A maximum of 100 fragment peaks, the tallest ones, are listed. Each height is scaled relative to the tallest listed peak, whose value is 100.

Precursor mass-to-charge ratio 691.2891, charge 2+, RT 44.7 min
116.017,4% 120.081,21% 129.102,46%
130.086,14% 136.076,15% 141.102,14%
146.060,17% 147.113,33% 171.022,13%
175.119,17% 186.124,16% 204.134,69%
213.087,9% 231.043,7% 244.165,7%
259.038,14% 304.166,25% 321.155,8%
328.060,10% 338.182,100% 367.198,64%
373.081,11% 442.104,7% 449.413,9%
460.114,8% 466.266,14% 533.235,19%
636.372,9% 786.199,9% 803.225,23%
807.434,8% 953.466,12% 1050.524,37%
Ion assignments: 147.11 y1 +K; 204.13 y2 +G; 367.20 y3 +Y; 466.27 y4 +V; 636.37 y6 +GL; 807.43 y8 +GN; 259.04 b2 +C[Pyro-carbamidomethyl]D; 373.08 b3 +N; 460.11 b4 +S; 803.23 b8; 129.10 y1-H2O; 130.09 y1-NH3; 186.12 y2-H2O; 442.10 b4-H2O; 786.20 b8-NH3; 116.02 a1; 231.04 a2; 136.08 imm(Y)
Candidates, best first:
- C[Pyro-carbamidomethyl]DNSDGNGLVYGK (moderate)

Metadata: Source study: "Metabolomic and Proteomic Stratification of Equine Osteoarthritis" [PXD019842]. Sampled organism(s): Equus caballus. Synovial fluid from horses with varying osteoarthritis severity was analysed by label-free proteomics, both native and after ProteoMiner depletion. The study aims to find protein markers that stratify osteoarthritis severity. Experimental condition: material: synovial fluid; extract: ProteoMiner depleted. Proteins were cut into peptides with trypsin. Run on Q Exactive.